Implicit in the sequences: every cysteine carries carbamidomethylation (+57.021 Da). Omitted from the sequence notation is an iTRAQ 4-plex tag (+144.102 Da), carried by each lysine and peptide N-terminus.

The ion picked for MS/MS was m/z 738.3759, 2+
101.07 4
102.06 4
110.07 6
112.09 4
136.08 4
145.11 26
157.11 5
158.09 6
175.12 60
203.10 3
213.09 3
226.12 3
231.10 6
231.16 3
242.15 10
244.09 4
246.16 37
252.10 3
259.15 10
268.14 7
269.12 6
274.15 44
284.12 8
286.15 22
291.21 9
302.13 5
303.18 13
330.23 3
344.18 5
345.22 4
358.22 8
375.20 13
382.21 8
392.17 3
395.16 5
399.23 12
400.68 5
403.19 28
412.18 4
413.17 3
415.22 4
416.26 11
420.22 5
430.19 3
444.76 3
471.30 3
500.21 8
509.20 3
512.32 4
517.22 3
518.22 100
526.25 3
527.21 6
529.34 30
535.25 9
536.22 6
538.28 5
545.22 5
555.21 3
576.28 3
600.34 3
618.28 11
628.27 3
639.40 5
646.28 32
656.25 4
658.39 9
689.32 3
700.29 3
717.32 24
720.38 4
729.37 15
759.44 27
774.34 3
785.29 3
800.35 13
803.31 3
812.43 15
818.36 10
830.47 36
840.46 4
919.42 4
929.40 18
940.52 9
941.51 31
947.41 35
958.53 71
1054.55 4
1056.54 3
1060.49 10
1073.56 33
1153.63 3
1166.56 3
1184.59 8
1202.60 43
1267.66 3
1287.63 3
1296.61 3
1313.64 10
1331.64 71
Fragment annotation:
mz,ion
175.12,y1
303.18,y2
416.26,y3
529.34,y4
658.39,y5
759.44,y6
830.47,y7
958.53,y8
1073.56,y9
1202.60,y10
274.15,b1
403.19,b2
518.22,b3
646.28,b4
717.32,b5
818.36,b6
947.41,b7
1060.49,b8
157.11,y1-H2O
158.09,y1-NH3
286.15,y2-NH3
399.23,y3-NH3
512.32,y4-NH3
940.52,y8-H2O
941.51,y8-NH3
1056.54,y9-NH3
1184.59,y10-H2O
500.21,b3-H2O
628.27,b4-H2O
700.29,b5-NH3
800.35,b6-H2O
929.40,b7-H2O
246.16,a1
375.20,a2
618.28,a4
689.32,a5
919.42,a7
729.37,precursor-H2O 2+
203.10,internal TE-CO
213.09,internal TE-H2O
231.10,internal TE
242.15,internal LQ
244.09,internal DQ
284.12,internal ATE-H2O
302.13,internal ATE
344.18,internal TEI
415.22,internal ATEI
430.19,internal QATE
101.07,Q immonium
102.06,E immonium
112.09,R-NH3 immonium
145.11,cleaved tag
Matches:
#1 EEDQATEILQR (0.99)
Precursor mass error: -0.9 ppm | Matched intensity: 76% | Bond coverage: 10 of 10 | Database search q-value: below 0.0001 | Protein's organism: Mus musculus | Measured neutral mass: 1474.737 Da

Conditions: The origin of the sample is Mus musculus. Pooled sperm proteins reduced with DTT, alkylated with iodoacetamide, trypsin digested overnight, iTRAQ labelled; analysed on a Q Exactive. Recorded for this sample: material: sperm; itraq mix: Cmtm4 knockout and wild type. Cleavage enzyme: trypsin. Spectra from Q Exactive.